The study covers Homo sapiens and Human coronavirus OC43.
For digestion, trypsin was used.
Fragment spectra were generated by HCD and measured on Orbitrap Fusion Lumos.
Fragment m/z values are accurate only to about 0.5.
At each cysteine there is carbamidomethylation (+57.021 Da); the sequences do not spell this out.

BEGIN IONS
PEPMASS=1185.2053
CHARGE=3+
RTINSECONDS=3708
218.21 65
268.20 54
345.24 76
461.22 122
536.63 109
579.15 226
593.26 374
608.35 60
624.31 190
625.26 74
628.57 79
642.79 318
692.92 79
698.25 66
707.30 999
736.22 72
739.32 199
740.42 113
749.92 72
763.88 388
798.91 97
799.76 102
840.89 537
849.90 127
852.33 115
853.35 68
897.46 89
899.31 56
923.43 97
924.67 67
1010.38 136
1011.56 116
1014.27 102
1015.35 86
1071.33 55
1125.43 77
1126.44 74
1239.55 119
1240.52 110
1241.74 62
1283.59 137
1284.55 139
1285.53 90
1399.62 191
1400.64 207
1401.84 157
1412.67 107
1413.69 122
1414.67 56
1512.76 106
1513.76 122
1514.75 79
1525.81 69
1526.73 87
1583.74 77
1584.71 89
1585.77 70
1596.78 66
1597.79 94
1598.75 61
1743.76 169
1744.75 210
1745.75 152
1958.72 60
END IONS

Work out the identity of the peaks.
218.21 y2, 461.22 y4, 624.31 y5, 739.32 y6, 852.33 y7, 923.43 y8, 1010.38 y9, 1125.43 y10, 1239.55 y11, 1399.62 y12, 1512.76 y13, 1583.74 y14, 1743.76 y15, 608.35 b5, 736.22 b6, 899.31 b7, 1014.27 b8, 536.63 b9^2, 593.26 b10^2, 1283.59 b11, 642.79 b11^2, 1412.67 b12, 707.30 b12^2, 1525.81 b13, 1596.78 b14, 798.91 b14^2, 849.90 b15^2, 1400.64 y25-H2O^2, 840.89 b15-H2O^2 or b15-NH3^2, 625.26 y5 13C, 740.42 y6 13C, 853.35 y7 13C, 1240.52 y11 13C, 1513.76 y13 13C, 1584.71 y14 13C, 1744.75 y15 13C

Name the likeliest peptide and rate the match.
PVNCHQYDGLVELATICALCNDSALDYNEAK
P(correct): 0.99

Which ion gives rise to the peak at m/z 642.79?
m/z: 642.79 | Ion: b11^2 | Description: the first 11 residues (PVNCHQYDGLV), charge 2+